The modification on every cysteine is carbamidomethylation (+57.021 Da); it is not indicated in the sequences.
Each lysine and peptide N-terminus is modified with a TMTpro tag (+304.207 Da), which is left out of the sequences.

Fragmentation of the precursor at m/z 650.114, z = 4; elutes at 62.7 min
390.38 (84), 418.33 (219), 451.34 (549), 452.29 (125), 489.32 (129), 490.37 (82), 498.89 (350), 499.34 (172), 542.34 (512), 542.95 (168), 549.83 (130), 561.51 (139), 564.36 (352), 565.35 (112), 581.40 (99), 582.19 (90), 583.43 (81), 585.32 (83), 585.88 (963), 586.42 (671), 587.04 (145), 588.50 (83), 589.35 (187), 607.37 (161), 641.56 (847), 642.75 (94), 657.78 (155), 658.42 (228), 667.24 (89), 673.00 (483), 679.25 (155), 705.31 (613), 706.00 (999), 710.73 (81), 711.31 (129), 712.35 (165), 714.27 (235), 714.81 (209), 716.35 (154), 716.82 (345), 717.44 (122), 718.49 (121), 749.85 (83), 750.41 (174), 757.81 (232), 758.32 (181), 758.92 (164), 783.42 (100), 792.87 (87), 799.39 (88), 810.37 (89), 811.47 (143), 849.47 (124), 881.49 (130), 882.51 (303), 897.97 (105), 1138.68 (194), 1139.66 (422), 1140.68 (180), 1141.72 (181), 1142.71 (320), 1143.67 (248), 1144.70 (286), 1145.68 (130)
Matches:
1. YICDNQDTISSKLK, almost certain
Modified residues: only the fixed ones
Molecular formula: C95[13C]21H192N22[15N]6O35S
Monoisotopic mass: 2596.4352 Da
Intensity explained: 34%
Cleavages seen: 9 of 13
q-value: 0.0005
From protein: Albumin (ALB, P02769)
Taxon: Bos taurus
Fragment ions: 451.34 = y1, 452.29 = y1+i, 498.89 = y3²⁺, 542.34 = y4²⁺, 564.36 = y2, 565.35 = y2+i, 581.40 = b2, 585.88 = y5²⁺, 607.37 = b7²⁺, 657.78 = b8²⁺, 673.00 = y12³⁺, 705.31 = b9-H2O²⁺, 714.27 = b9²⁺, 750.41 = y8²⁺, 757.81 = b10²⁺

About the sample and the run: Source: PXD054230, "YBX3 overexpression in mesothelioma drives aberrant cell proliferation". The origin of the sample is Homo sapiens. Recorded for this sample: material: cultured cells; mixed conditions: mesothelioma patient-derived cell lines 7T, 8T, 13T and healthy primary control cells. Enzyme: trypsin. Measured on Orbitrap Fusion Lumos (CID). The fragment scans are low resolution (about ±0.5 m/z).